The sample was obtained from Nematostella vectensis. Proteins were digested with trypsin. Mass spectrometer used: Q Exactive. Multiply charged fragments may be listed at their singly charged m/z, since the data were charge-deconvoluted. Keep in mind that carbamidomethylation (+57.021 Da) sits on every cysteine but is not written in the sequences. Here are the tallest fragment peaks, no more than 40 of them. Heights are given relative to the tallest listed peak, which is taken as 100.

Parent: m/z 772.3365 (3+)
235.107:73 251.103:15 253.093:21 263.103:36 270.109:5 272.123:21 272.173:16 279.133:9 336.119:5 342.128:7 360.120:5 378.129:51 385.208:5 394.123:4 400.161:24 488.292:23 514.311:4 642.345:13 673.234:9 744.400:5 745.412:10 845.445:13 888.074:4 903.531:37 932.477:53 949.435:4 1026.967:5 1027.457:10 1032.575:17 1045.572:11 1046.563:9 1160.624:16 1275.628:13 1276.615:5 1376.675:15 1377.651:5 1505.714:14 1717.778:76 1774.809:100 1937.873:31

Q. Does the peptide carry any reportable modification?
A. No, nothing to report.

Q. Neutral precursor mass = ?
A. The m/z less the proton mass (1.00728), all multiplied by 3, is 2313.988 Da.

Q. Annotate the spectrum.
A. 272.173 y2 +PR | 514.311 y4 +NK | 744.400 y6 +TE | 845.445 y7 +T | 932.477 y8 +S | 1045.572 y9 +I | 1275.628 y11 +DD | 1376.675 y12 +T | 1505.714 y13 +E | 1717.778 y15 +PD | 1774.809 y16 +G | 1937.873 y17 +Y | 1026.967 y18++ +D | 263.103 b2 +DF | 378.129 b3 +D | 360.120 b3-H2O | 235.107 a2 | 270.109 GPD internal | 336.119 DYG internal | 342.128 PDE internal | 673.234 PDETDD internal

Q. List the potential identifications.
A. DFDYGPDETDDISTTENKPR (99%)

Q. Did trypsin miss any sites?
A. It has none.

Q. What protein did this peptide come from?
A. Ras-related GTP-binding protein (NEMVEDRAFT_v1g170833, A7SI02), residues 23 to 42.